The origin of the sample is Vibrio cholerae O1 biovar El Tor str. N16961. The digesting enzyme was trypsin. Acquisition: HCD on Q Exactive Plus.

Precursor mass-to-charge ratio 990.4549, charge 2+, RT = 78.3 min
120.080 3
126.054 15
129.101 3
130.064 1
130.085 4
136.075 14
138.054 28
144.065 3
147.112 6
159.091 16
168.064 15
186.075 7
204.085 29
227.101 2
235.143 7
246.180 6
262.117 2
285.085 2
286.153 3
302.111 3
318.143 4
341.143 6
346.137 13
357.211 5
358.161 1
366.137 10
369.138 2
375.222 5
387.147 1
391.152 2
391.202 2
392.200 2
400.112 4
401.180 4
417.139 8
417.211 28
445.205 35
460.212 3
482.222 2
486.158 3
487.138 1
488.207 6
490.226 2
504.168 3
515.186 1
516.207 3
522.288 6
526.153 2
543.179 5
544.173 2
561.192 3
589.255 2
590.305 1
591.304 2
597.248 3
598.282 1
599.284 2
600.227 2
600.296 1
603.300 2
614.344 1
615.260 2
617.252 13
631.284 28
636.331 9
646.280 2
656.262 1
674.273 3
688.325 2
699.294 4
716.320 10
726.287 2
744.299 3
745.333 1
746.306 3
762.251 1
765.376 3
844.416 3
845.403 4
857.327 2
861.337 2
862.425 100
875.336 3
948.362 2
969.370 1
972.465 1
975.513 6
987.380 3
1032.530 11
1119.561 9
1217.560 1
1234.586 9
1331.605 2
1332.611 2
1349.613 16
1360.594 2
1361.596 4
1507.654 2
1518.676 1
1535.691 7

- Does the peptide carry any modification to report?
  Yes, list cyclisation to pyroglutamate on the N-terminus.

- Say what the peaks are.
  147.112 → y1
246.180 → y2
375.222 → y3
522.288 → y4
636.331 → y5
765.376 → y6
862.425 → y7
975.513 → y8
1032.530 → y9
1119.561 → y10
1234.586 → y11
1349.613 → y12
1535.691 → y13
346.137 → b3
445.205 → b4
631.284 → b5
746.306 → b6
861.337 → b7
948.362 → b8
129.101 → y1-H2O
130.085 → y1-NH3
357.211 → y3-H2O
844.416 → y7-H2O
845.403 → y7-NH3
1217.560 → y11-NH3
1331.605 → y12-H2O
1518.676 → y13-NH3
987.380 → b9-H2O
318.143 → a3
417.211 → a4
227.101 → PE internal
262.117 → NF internal
286.153 → VW internal
302.111 → WD internal
341.143 → PEN internal
401.180 → VWD internal
417.139 → WDD internal
490.226 → NFEV internal
504.168 → WDDS internal
516.207 → VWDD internal
617.252 → PENFE internal
716.320 → PENFEV internal
120.080 → immonium F
136.075 → immonium Y
159.091 → immonium W
1332.611 → y12-H2O isotope

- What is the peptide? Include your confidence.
  (pyro)-QAYVWDDSGLPENFEVK (firm)

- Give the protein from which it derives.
  Elongation factor G 2 (fusA2, Q9KPM5), residues 179 to 195.